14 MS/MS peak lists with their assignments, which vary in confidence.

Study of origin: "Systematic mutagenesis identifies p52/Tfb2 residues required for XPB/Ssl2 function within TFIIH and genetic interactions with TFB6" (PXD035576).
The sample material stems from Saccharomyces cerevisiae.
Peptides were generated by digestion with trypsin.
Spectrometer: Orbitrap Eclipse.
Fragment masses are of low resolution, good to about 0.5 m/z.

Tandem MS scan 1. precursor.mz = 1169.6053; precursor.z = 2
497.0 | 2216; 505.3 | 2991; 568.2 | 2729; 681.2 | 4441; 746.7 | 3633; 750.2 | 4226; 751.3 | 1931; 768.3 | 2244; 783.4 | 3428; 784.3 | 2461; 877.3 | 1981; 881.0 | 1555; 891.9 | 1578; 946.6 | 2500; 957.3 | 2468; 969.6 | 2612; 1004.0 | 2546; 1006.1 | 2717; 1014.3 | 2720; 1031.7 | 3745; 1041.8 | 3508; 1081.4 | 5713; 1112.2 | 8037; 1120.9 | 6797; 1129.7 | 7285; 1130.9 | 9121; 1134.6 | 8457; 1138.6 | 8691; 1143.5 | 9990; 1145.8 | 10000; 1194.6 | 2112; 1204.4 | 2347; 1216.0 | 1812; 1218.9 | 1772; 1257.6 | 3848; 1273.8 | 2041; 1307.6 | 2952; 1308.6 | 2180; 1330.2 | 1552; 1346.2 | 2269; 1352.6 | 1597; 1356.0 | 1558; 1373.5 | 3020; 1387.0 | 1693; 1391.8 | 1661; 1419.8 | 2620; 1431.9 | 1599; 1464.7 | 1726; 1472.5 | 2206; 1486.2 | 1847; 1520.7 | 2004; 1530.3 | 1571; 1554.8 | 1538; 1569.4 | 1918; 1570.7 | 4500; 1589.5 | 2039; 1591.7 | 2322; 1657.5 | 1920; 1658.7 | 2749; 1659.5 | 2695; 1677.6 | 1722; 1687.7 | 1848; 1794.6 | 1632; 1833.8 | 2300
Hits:
1. [Gln->pyro-Glu]-QTFHALSPTDLINAANNVTLSK (0.90)
From protein: Pumilio homology domain family member 4 (PUF4, P25339)
Fragment ions: 1031.7 (y(10)); 1257.6 (y(12)); 1570.7 (y(15)); 497.0 (b(4)); 568.2 (b(5)); 681.2 (b(6)); 768.3 (b(7)); 1081.4 (b(10)); 1194.6 (b(11)); 1307.6 (b(12)); 746.7 (b(14)++); 1677.6 (b(16)); 750.2 (b(7)-H2O); 1308.6 (b(12) 13C)

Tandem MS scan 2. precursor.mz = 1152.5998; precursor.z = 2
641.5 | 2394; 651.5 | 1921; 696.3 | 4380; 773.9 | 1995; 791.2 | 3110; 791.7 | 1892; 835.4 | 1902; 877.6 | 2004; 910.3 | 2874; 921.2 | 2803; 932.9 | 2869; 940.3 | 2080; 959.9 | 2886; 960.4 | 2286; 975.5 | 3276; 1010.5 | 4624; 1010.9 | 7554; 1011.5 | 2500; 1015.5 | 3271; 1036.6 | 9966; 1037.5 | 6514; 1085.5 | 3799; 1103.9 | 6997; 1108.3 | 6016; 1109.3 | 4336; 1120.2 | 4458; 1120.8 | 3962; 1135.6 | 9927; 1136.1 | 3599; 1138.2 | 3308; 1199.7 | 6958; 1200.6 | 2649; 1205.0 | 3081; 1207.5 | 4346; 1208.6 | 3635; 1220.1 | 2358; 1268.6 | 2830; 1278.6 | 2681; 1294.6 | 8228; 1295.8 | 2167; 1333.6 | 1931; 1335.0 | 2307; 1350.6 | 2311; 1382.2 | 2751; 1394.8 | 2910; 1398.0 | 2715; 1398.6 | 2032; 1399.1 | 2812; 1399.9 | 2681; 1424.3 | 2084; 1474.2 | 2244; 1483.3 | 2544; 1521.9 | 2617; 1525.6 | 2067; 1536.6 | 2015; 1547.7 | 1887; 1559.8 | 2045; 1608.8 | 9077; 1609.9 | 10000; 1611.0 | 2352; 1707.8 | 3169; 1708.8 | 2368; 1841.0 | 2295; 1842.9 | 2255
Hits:
1. NGLAQLVSQVSGNPQDHIDALK (0.90)
From protein: General transcription and DNA repair factor IIH subunit SSL1 (SSL1, Q04673)
Fragment ions: 1036.6 (y(9)); 1207.5 (y(11)); 1294.6 (y(12)); 1608.8 (y(15)); 1707.8 (y(16)); 975.5 (y(18)++); 1010.5 (b(10)); 1268.6 (b(13)); 1841.0 (b(18)-H2O); 696.3 (y(6) or b(7)); 1037.5 (y(9) 13C); 1208.6 (y(11) 13C); 1609.9 (y(15) 13C); 1708.8 (y(16) 13C)

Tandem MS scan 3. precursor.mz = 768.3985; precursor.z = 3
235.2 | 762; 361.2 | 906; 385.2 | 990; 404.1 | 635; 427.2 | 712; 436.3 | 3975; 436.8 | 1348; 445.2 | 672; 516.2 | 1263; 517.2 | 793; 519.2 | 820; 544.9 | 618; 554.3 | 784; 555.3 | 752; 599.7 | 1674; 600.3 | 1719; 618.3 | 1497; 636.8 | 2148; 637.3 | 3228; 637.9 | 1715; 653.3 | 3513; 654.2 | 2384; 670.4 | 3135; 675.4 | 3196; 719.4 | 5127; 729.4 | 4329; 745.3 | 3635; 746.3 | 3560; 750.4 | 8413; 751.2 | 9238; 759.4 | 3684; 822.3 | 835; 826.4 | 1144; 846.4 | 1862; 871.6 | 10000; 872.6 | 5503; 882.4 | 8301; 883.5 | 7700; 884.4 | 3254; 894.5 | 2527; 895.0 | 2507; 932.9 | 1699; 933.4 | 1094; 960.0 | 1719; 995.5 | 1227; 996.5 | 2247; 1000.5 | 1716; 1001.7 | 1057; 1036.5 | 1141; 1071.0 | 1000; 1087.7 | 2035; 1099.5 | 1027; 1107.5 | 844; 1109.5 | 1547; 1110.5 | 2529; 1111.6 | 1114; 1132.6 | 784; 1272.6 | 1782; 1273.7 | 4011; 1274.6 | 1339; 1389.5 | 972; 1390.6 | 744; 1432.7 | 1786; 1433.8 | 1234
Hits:
1. ENASLSIRKMHQYSAIIPSGT (0.90)
From protein: Putative uncharacterized protein YJL182C (YJL182C, P46986)
Fragment ions: 361.2 (y(4)); 745.3 (y(8)); 1036.5 (y(10)); 653.3 (y(12)++); 1432.7 (y(13)); 895.0 (y(16)++); 995.5 (y(18)++); 1087.7 (y(20)++); 871.6 (b(8)); 436.3 (b(8)++); 385.2 (b(4)-NH3); 872.6 (b(8) 13C); 1433.8 (y(13) 13C)

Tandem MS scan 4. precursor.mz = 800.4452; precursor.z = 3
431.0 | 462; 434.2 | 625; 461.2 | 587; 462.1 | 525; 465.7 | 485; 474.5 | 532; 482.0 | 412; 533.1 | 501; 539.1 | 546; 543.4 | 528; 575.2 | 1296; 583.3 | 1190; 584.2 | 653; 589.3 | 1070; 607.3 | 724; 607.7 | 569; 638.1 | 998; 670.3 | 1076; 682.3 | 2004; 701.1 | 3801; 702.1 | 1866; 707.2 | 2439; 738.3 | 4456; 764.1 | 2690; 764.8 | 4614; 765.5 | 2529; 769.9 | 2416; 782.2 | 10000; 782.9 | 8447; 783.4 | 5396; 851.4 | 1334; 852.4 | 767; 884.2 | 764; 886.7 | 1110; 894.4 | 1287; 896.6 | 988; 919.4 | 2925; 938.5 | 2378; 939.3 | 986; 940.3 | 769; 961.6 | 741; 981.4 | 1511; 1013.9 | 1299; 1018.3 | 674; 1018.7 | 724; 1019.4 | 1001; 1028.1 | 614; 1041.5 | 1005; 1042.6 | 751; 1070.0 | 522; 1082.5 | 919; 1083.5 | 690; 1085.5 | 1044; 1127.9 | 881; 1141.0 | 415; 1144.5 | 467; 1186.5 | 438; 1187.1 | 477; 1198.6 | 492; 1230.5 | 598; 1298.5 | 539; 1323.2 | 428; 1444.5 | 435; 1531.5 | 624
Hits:
1. WLSVTTLLSVLTFSIYNSVQK (0.90)
From protein: Vacuolar transporter chaperone 3 complex subunit 3 (VTC3, Q02725)
Fragment ions: 461.2 (y(4)); 575.2 (y(5)); 738.3 (y(6)); 851.4 (y(7)); 938.5 (y(8)); 1085.5 (y(9)); 543.4 (y(9)++); 1186.5 (y(10)); 607.3 (b(11)++); 1013.9 (b(18)++); 1041.5 (y(19)-H2O++); 670.3 (b(6)-H2O); 1082.5 (b(10)-H2O); 852.4 (y(7) 13C); 939.3 (y(8) 13C); 1083.5 (b(10)-H2O 13C)

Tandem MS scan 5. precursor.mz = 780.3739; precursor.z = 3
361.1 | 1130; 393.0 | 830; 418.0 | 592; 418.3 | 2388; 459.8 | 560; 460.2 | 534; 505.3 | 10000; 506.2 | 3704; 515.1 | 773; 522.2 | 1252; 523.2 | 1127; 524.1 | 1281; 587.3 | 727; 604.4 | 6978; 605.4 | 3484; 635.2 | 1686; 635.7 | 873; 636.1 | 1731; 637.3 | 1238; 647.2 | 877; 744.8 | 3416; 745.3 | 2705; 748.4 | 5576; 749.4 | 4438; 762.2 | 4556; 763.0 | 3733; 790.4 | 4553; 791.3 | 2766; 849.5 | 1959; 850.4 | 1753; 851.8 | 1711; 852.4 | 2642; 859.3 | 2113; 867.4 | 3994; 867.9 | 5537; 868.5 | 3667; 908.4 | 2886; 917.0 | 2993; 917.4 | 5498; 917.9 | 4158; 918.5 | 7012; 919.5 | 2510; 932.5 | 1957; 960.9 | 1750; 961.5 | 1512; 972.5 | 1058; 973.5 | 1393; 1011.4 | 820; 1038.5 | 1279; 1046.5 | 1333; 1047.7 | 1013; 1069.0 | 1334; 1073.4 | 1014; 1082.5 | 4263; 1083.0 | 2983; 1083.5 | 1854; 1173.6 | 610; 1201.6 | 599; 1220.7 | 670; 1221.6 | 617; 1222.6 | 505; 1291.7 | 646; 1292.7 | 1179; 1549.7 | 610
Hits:
1. LSKNC[+45.9877]QPTKFHEMLNEFAR (0.90)
From protein: NAD-dependent histone deacetylase HST4 (HST4, P53688)
Fragment ions: 393.0 (y(3)); 522.2 (y(4)); 636.1 (y(5)); 647.2 (y(10)++); 762.2 (y(12)++); 361.1 (b(6)++); 918.5 (b(8)); 459.8 (b(8)++); 1046.5 (b(9)); 524.1 (b(9)++); 852.4 (b(14)++); 1083.0 (b(18)++); 1038.5 (b(17)-H2O++); 505.3 (y(8)++ or y(4)-NH3); 919.5 (b(8) 13C)

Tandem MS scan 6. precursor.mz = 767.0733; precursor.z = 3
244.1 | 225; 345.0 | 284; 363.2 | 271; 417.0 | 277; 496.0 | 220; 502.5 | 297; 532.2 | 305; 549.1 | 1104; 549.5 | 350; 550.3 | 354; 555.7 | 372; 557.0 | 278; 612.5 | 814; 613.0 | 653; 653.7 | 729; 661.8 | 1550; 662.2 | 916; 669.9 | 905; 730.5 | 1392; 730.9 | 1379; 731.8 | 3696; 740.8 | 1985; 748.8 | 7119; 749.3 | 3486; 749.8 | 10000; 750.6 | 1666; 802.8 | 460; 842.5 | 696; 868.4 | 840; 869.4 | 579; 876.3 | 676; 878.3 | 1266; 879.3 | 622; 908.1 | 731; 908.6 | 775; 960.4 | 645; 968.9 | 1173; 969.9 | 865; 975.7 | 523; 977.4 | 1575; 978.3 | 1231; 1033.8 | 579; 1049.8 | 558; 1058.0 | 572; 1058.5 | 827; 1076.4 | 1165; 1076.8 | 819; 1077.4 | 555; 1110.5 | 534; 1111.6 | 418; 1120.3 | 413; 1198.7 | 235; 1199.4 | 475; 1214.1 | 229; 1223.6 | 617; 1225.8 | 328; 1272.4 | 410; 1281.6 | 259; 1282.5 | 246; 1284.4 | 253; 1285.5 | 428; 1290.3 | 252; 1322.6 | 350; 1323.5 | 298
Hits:
1. ALEGDLVAVELLVVDDVWESK (0.90)
From protein: Protein SSD1 (SSD1, P24276)
Fragment ions: 363.2 (y(3)); 549.1 (y(4)); 878.3 (y(7)); 977.4 (y(8)); 1076.4 (y(9)); 1058.0 (y(19)++); 868.4 (b(9)); 1110.5 (b(11)); 555.7 (b(11)++); 1223.6 (b(12)); 612.5 (b(12)++); 1322.6 (b(13)); 661.8 (b(13)++); 968.9 (b(18)++); 1076.8 (b(20)++); 345.0 (y(3)-H2O); 532.2 (y(4)-NH3); 869.4 (b(9) 13C); 879.3 (y(7) 13C); 978.3 (y(8) 13C); 1111.6 (b(11) 13C); 1323.5 (b(13) 13C)

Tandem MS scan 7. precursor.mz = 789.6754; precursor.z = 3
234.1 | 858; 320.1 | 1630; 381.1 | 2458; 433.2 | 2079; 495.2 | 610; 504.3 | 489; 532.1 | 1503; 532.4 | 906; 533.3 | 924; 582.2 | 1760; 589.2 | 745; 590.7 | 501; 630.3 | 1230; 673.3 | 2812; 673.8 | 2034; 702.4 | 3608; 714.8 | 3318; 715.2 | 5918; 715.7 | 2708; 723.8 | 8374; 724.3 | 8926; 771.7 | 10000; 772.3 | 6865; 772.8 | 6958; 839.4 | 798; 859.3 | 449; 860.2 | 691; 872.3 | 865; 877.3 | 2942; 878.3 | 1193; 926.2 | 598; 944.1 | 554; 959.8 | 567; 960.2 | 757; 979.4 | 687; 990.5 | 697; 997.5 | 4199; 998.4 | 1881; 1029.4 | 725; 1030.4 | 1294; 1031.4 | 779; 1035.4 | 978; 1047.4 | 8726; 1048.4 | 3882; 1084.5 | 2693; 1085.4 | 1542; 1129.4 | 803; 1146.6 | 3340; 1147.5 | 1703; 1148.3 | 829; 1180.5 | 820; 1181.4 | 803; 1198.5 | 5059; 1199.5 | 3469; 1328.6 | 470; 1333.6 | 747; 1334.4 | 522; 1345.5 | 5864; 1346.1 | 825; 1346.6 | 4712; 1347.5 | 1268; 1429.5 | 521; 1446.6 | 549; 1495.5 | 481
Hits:
1. GEGSLSGLAGGEDMAYMEYSTNK (0.60)
Fragment ions: 872.3 (y(7)); 1035.4 (y(8)); 772.3 (b(9)); 1495.5 (b(16)); 960.2 (b(19)++); 724.3 (y(6)-NH3); 997.5 (b(12)-H2O); 673.3 (a(8)); 998.4 (b(12)-H2O 13C)

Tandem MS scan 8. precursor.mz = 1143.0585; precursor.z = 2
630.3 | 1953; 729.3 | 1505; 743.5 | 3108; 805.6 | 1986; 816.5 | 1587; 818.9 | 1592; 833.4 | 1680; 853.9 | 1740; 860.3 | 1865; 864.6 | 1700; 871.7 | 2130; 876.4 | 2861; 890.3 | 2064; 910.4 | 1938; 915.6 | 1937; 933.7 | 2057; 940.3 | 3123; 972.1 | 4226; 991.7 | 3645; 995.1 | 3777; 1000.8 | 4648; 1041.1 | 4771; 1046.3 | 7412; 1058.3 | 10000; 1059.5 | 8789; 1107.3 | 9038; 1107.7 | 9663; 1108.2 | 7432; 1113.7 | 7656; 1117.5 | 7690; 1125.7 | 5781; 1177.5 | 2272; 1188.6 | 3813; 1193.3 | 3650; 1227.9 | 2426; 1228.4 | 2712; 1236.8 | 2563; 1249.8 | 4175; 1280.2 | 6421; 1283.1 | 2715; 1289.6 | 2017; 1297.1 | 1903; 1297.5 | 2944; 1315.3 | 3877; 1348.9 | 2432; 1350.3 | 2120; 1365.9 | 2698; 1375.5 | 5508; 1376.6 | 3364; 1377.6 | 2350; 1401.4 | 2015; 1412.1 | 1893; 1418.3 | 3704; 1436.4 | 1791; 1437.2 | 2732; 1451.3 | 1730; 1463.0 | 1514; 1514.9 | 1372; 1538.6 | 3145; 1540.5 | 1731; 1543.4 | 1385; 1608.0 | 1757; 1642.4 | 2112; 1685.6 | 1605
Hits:
1. ENNLEFYSTEPAFLVNLER (0.90)
From protein: Killer toxin-resistance protein 5 (KRE5, P22023)
Fragment ions: 630.3 (y(5)); 743.5 (y(6)); 890.3 (y(7)); 1058.3 (y(9)); 1375.5 (y(12)); 1538.6 (y(13)); 1685.6 (y(14)); 910.4 (b(7)); 729.3 (b(6)-H2O); 1376.6 (y(12) 13C)

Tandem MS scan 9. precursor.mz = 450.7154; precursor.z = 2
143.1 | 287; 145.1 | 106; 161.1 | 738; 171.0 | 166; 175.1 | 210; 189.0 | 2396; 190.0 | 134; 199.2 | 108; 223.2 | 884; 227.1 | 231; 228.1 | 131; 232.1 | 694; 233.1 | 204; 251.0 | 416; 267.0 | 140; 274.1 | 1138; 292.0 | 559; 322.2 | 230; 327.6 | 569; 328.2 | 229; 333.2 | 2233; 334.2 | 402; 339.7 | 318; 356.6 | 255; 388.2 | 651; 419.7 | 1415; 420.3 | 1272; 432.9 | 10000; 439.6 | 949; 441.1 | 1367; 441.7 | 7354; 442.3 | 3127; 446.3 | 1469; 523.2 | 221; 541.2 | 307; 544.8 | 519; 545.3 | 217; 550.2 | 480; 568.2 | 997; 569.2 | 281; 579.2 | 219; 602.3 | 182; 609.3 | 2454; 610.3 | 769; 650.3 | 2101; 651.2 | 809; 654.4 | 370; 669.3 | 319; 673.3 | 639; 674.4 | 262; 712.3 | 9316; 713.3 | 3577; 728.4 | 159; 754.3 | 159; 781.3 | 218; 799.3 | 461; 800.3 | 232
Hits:
1. TSCYLTGR (0.90)
From protein: General transcription and DNA repair factor IIH subunit TFB4 (TFB4, Q12004)
Fragment ions: 175.1 (y(1)); 232.1 (y(2)); 333.2 (y(3)); 446.3 (y(4)); 609.3 (y(5)); 712.3 (y(6)); 356.6 (y(6)++); 799.3 (y(7)); 189.0 (b(2)); 292.0 (b(3)); 568.2 (b(5)); 669.3 (b(6)); 781.3 (y(7)-H2O); 171.0 (b(2)-H2O); 274.1 (b(3)-H2O); 550.2 (b(5)-H2O); 161.1 (a(2)); 441.7 (precursor-H2O++); 569.2 (b(5) 13C); 610.3 (y(5) 13C); 713.3 (y(6) 13C); 800.3 (y(7) 13C)

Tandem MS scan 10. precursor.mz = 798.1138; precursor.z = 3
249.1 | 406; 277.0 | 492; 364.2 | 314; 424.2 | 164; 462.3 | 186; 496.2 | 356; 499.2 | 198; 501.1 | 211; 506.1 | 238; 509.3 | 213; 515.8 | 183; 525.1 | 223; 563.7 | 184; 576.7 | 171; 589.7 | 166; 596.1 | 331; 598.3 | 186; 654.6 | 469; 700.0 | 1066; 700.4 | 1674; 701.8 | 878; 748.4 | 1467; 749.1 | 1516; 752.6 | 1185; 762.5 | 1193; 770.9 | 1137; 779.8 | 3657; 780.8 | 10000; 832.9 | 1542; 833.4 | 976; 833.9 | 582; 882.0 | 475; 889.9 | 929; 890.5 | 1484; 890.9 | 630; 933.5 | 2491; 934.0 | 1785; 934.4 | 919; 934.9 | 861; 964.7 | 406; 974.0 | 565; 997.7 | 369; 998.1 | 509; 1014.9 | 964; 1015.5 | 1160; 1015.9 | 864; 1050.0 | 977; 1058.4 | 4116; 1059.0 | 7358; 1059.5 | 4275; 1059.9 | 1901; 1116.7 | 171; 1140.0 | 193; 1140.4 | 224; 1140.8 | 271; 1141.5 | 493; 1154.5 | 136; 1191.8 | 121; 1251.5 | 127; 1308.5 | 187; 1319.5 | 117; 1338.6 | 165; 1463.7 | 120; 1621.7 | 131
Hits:
1. IYSYSNSPLQIAVLSLFVHLK (0.90)
From protein: General transcription and DNA repair factor IIH subunit TFB2 (TFB2, Q02939)
Fragment ions: 496.2 (y(4)); 832.9 (y(15)++); 890.5 (y(16)++); 933.5 (y(17)++); 1015.5 (y(18)++); 1059.0 (y(19)++); 1140.4 (y(20)++); 277.0 (b(2)); 364.2 (b(3)); 509.3 (b(4)-H2O); 249.1 (a(2)); 700.4 (a(6) or y(19)-H2O+++); 780.8 (y(14)-H2O++ or y(14)-NH3++); 1050.0 (y(19)-H2O++ or y(19)-NH3++)

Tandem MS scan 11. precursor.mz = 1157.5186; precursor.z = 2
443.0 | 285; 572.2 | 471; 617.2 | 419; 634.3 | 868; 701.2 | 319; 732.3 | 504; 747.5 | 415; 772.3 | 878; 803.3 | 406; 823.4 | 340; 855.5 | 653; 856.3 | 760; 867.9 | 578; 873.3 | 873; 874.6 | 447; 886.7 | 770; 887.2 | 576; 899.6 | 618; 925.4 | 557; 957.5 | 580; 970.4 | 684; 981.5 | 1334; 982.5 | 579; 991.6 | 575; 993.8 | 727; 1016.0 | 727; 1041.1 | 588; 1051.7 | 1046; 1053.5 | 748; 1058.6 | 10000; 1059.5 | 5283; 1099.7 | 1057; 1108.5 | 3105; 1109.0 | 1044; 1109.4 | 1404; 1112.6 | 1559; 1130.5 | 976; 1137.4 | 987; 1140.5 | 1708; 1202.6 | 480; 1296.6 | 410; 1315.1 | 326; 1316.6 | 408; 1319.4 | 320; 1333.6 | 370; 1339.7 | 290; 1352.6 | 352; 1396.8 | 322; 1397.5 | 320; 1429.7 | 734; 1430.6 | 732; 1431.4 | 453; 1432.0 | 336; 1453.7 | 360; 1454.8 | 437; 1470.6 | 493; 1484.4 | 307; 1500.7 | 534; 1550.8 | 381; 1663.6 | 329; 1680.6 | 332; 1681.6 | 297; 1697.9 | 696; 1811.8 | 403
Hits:
1. NPEYLDENNLMSFLSNDNGK (0.90)
From protein: Glycolipid 2-alpha-mannosyltransferase (KRE2, P27809)
Fragment ions: 634.3 (y(6)); 747.5 (y(7)); 981.5 (y(9)); 1112.6 (y(10)); 1339.7 (y(12)); 1453.7 (y(13)); 1697.9 (y(15)); 732.3 (b(6)); 1202.6 (b(10)); 1333.6 (b(11)); 957.5 (b(8)-H2O); 1316.6 (b(11)-NH3); 1550.8 (b(13)-NH3); 982.5 (y(9) 13C)

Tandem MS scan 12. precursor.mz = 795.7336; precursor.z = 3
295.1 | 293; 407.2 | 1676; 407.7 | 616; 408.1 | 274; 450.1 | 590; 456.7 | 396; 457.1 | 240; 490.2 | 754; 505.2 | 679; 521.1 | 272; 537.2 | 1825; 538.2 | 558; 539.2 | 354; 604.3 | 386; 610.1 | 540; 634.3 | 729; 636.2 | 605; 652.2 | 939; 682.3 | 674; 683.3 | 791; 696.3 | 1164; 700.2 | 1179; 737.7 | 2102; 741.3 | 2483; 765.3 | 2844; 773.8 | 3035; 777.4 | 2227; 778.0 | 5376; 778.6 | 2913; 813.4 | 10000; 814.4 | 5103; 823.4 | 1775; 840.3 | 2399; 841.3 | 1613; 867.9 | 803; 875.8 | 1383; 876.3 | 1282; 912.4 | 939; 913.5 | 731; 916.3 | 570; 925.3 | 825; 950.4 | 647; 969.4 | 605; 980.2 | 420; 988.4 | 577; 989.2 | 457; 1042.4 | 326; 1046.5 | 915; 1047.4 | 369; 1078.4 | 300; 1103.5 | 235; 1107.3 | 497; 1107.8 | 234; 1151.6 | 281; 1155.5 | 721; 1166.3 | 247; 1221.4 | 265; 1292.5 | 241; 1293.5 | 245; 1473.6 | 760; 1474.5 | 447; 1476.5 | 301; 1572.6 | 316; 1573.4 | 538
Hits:
1. FFIMAMVFNENEVPLLDLDK (0.99)
From protein: General transcription and DNA repair factor IIH subunit TFB2 (TFB2, Q02939)
Fragment ions: 490.2 (y(4)); 813.4 (y(7)); 407.2 (y(7)++); 912.4 (y(8)); 456.7 (y(8)++); 1155.5 (y(10)); 700.2 (y(12)++); 773.8 (y(13)++); 823.4 (y(14)++); 295.1 (b(2)); 610.1 (b(5)); 741.3 (b(6)); 840.3 (b(7)); 1473.6 (b(12)); 737.7 (b(12)++); 1572.6 (b(13)); 969.4 (b(8)-H2O); 778.0 (b(13)-H2O++); 814.4 (y(7) 13C); 841.3 (b(7) 13C); 1474.5 (b(12) 13C)

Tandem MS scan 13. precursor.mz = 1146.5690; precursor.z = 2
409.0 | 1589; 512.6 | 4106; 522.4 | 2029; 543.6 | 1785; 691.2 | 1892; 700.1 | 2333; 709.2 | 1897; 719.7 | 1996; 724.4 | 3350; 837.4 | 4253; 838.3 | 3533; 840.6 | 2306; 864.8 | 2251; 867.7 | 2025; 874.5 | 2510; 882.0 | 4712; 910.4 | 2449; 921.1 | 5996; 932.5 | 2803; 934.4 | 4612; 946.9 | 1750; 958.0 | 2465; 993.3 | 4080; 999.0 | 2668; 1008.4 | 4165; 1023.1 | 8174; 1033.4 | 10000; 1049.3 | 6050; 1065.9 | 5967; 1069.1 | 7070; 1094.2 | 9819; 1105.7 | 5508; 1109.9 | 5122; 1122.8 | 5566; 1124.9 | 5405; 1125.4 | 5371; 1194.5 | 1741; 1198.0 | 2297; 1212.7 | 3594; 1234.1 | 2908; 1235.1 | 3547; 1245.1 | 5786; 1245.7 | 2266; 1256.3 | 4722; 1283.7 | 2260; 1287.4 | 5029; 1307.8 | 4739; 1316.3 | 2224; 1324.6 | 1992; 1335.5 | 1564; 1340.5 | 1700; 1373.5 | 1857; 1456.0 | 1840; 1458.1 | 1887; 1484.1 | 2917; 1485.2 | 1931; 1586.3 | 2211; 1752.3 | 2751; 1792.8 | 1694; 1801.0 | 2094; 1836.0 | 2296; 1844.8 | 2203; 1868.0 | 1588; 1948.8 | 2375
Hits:
1. TFPITDYFLEDILSDLDFK (0.90)
From protein: Putative ATP-dependent RNA helicase YLR419W (YLR419W, Q06698)
Fragment ions: 409.0 (y(3)); 522.4 (y(4)); 724.4 (y(6)); 837.4 (y(7)); 1065.9 (y(9)); 1194.5 (y(10)); 1307.8 (y(11)); 932.5 (y(8)-H2O); 1324.6 (b(11)-H2O)

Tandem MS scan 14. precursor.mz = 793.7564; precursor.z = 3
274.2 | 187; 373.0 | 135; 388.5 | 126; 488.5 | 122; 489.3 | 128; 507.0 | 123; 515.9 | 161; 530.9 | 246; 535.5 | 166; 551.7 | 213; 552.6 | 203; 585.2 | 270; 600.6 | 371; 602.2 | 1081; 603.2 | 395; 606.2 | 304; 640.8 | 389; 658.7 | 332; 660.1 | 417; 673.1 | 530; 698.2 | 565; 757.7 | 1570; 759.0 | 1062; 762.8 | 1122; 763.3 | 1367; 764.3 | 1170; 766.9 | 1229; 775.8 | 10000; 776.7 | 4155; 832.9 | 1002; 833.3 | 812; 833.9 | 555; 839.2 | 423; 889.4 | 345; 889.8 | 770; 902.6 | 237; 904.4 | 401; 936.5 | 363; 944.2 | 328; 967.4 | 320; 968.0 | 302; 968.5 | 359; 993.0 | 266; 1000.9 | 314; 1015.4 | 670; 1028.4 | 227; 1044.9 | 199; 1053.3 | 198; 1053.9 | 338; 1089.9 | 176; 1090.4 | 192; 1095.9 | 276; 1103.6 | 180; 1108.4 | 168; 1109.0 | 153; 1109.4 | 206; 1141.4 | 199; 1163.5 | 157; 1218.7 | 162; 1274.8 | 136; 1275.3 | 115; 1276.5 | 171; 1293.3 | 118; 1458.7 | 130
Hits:
1. NSSNEIEQIFLYLLLNDVVR (0.90)
From protein: Nucleoporin NUP145 (NUP145, P49687)
Fragment ions: 602.2 (y(5)); 902.6 (b(8)); 1015.4 (b(9)); 832.9 (b(14)++); 889.4 (b(15)++); 1053.9 (b(18)++); 603.2 (y(5) 13C)